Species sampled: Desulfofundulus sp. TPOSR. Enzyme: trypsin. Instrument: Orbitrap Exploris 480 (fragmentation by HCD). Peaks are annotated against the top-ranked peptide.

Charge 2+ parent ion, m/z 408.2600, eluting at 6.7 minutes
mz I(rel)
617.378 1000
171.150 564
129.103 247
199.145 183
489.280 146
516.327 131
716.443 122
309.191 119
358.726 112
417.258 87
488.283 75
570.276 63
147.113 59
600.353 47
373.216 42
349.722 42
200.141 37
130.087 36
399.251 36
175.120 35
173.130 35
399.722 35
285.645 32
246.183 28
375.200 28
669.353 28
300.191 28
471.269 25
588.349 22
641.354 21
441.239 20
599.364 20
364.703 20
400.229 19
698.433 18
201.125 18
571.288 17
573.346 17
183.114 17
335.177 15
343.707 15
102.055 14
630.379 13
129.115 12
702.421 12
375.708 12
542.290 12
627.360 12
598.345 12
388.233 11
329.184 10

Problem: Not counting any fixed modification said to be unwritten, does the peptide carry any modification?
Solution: No, none to report.

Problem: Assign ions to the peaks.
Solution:
ion	m/z
y1 +K	147.113
y3 +NR	417.258
y4 +V	516.327
y5 +T	617.378
y5^2+	309.191
y6 +V	716.443
y6^2+	358.726
b2 +VV	199.145
b3 +T	300.191
y1-H2O	129.103
y1-NH3	130.087
y3-NH3	400.229
y5-H2O	599.364
y5-NH3	600.353
y6-H2O	698.433
y6-H2O^2+	349.722
a2	171.150
parent-H2O^2+	399.251
VT-CO internal	173.130
VT-H2O internal	183.114
VT internal	201.125
TVNR internal	471.269
immonium R	129.115

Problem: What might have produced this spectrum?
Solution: VVTVNRK [99%]

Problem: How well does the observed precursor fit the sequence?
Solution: Calculated m/z 408.2585 implies an error of +3.6 ppm.

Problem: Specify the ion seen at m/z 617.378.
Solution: At m/z 617.378: y5, corresponding to the last 5 residues (TVNRK), charge 1+.